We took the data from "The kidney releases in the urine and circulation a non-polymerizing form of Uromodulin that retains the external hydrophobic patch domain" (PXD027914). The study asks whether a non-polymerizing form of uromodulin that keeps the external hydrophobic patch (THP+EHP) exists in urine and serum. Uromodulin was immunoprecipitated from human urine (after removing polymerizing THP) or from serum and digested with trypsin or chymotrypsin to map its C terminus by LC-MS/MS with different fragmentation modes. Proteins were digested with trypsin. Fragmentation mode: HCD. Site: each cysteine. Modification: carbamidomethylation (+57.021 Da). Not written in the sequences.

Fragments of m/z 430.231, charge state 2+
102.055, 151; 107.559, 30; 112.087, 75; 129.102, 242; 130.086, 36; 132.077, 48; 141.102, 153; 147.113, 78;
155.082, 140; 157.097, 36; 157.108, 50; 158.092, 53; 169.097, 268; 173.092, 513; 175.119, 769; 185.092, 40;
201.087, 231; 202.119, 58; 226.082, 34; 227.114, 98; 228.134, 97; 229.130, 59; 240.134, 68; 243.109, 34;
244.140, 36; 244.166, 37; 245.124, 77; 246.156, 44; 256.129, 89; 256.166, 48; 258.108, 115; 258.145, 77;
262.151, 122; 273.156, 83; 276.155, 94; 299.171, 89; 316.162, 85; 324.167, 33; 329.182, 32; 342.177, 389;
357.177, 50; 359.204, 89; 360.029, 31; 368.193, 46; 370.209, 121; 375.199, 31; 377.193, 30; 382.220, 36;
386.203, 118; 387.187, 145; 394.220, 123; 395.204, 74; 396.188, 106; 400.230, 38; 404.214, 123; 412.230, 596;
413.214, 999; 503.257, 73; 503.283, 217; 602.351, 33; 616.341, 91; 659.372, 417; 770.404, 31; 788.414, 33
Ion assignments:
147.113  y1 +K
276.155  y2 +E
404.214  y3 +Q
503.283  y4 +V
602.351  y5 +V
659.372  y6 +G
788.414  y7 +E
201.087  b2 +AE
258.108  b3 +G
357.177  b4 +V
129.102  y1-H2O
130.086  y1-NH3
258.145  y2-H2O
386.203  y3-H2O
387.187  y3-NH3
770.404  y7-H2O
173.092  a2
329.182  a4
256.166  int GVV
102.055  immonium E
Rank 1: AEGVVQEK
Match confidence: almost certain
Calculated mass: 858.4447 Da; Share of listed intensity explained: 33%